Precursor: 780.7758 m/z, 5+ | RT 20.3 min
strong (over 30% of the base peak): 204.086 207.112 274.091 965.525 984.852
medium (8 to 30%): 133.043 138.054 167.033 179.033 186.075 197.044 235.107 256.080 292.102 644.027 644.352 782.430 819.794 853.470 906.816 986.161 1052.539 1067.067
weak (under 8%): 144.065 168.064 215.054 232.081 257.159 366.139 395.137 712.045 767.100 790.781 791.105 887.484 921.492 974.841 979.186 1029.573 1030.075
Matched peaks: nothing assigned
Matches: unknown

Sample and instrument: Proteolysis was carried out with chymotrypsin. Fragmentation: HCD; instrument: Q Exactive.